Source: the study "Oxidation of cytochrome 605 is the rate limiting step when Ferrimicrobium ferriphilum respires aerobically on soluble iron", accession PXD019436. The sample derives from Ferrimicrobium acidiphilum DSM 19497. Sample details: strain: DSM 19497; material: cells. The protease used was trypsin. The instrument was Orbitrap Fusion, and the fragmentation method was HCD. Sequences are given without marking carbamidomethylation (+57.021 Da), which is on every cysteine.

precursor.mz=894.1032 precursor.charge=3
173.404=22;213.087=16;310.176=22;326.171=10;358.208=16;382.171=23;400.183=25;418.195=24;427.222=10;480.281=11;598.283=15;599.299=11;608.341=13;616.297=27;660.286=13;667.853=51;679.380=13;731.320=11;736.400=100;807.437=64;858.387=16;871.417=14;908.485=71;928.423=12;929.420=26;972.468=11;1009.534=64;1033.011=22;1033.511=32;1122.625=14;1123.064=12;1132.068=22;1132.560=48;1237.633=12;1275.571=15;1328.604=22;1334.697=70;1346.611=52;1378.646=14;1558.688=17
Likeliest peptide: TSASAPTPSATSTN(deam)APDLTTAGAQAVYK (confidence 0.95)
Elemental formula: C113H182N30O45; Monoisotopic mass: 2679.2875 Da; Error: +0.1 ppm; Bonds covered: 15 of 27; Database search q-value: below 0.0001; Source protein: Oligopeptide-binding protein AppA (appA1, A0A0D8FR19); Position in protein: 202-229; Organism: Ferrimicrobium acidiphilum; Precursor neutral mass: 2679.288 Da; Order taken from the database: T1-A5, P6-T7, P8-A10, S12-N14, P16-D17, A25-V26, Y27-K28
Fragment matches:
173.404=22 ?;213.087=16 internal PD;310.176=22 y2;326.171=10 internal PDL;358.208=16 ?;382.171=23 ?;400.183=25 b5-H2O;418.195=24 b5;427.222=10 internal PDLT;480.281=11 y4;598.283=15 b7-H2O;599.299=11 ?;608.341=13 y5;616.297=27 b7;660.286=13 ?;667.853=51 y13 2+;679.380=13 y6;731.320=11 ?;736.400=100 y7;807.437=64 y8;858.387=16 ?;871.417=14 b10;908.485=71 y9;928.423=12 ?;929.420=26 ?;972.468=11 b11;1009.534=64 y10;1033.011=22 y21 2+;1033.511=32 y21 2+ 13C;1122.625=14 y11;1123.064=12 y23-H2O 2+;1132.068=22 y23 2+;1132.560=48 ?;1237.633=12 ?;1275.571=15 b14;1328.604=22 b15-H2O;1334.697=70 y13;1346.611=52 b15;1378.646=14 ?;1558.688=17 b17